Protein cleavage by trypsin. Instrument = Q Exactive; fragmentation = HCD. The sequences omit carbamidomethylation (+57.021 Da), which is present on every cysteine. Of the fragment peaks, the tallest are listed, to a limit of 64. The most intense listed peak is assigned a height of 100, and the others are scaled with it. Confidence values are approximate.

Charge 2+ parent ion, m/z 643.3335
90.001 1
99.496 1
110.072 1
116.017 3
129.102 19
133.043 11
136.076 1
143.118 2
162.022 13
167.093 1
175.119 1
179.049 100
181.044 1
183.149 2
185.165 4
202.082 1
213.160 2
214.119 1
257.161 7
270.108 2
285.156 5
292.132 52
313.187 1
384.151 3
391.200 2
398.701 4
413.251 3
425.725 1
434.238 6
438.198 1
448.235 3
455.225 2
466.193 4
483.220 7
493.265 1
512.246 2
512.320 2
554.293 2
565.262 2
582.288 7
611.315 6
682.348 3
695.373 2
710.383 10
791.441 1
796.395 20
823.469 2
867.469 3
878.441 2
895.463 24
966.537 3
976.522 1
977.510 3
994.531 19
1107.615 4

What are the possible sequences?
1. GGGIKPGDNVVIC (confident, 99%)

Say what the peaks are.
ion	m/z
y1	179.049
y2	292.132
b10	895.463
b9	796.395
b11	994.531
immonium C(cam)	133.043
internal PGDNV	483.220
internal PGDNVV	582.288
a4	257.161
b4	285.156
b9²⁺	398.701
internal VI-CO	185.165
b12	1107.615
b8	682.348
a10	867.469
b10²⁺	448.235
a11	966.537
internal PGDN	384.151
b11-NH3	977.510
b5	413.251
internal VI	213.160
b10-NH3	878.441
internal PGD	270.108
y3	391.200
internal NVV	313.187
b11-H2O	976.522
internal NV	214.119

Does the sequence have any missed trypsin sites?
None.